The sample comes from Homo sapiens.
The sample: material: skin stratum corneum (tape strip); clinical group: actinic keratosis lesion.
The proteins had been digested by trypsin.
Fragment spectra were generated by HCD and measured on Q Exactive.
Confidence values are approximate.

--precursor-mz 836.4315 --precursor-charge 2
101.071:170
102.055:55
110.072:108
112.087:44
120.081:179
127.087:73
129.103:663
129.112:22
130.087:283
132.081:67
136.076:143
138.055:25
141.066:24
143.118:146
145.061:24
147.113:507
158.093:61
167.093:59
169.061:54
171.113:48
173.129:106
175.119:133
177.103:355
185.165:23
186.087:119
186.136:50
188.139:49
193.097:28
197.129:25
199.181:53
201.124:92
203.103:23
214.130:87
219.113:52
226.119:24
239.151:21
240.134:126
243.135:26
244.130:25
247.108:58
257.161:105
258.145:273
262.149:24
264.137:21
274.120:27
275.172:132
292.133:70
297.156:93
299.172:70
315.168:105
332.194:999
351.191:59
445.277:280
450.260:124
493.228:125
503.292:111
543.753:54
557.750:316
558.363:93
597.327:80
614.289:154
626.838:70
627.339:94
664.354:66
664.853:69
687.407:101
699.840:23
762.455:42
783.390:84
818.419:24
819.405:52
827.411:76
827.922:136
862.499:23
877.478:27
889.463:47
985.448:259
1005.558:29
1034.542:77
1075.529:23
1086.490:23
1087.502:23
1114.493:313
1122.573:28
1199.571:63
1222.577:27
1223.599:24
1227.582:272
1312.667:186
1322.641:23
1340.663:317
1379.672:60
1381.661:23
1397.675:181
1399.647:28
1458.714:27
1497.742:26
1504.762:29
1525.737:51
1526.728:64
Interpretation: (cam)-RHVFGESDELIGQK
Estimated confidence: 80%
Other possibilities: RH(cam)VFGESDELIGQK (confidence 5%)
The peaks do not settle the modification site.
Neutral mass: 1670.848 Da
Fragment matches (top candidate): imm(Q) 101.07, imm(E) 102.06, imm(H) 110.07, imm(R-NH3) 112.09, imm(F) 120.08, y1-H2O 129.10, imm(R) 129.11, y1-NH3 130.09, int IG-CO 143.12, y1 147.11, int GQ-CO 158.09, int IG 171.11, int GQ 186.09, a1 186.14, b1 214.13, int EL 243.14, y2-H2O 257.16, y2-NH3 258.15, y2 275.17, int IGQ 299.17, y3-NH3 315.17, y3 332.19, b2 351.19, y4 445.28, b3 450.26, b8++ 493.23, b9++ 557.75, y5 558.36, b4 597.33, b10++ 614.29, y6 687.41, b6 783.39, precursor-NH3++ 827.92, y8 889.46, b8 985.45, y10 1075.53, b9 1114.49, b10 1227.58, a11 1312.67, b11-H2O 1322.64, b11 1340.66, b12-H2O 1379.67, b12 1397.68, y13 1458.71, a13 1497.74, b13 1525.74, b13 M+1 1526.73